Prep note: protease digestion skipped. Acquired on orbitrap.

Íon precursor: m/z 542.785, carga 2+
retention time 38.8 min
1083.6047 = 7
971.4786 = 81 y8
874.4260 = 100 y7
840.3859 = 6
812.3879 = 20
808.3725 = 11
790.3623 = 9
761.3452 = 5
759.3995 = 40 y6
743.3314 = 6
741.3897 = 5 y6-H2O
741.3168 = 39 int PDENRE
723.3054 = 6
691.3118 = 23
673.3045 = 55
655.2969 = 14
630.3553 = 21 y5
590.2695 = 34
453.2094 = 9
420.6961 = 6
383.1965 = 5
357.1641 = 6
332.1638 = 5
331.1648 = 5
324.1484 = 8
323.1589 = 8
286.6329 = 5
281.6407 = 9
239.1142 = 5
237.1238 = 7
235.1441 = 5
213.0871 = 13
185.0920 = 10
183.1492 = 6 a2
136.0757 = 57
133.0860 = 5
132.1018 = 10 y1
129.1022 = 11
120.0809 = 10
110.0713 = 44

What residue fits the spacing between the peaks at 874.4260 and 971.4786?
For a gap of 97.0526, the match is proline (P), with residue mass 97.0528.

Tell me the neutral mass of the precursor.
In daltons, 1083.555, from (m/z − 1.00728) × 2.

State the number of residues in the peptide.
Residues: 9.

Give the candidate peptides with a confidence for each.
LPDENREVL (0.99)

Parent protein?
Rho GTPase-activating protein 7 (DLC1, Q96QB1), residues 1193 to 1201 (shared; other genes: 1).

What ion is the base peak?
m/z: 874.4260 | Ion: y7 | Description: the last 7 residues (DENREVL), charge 1+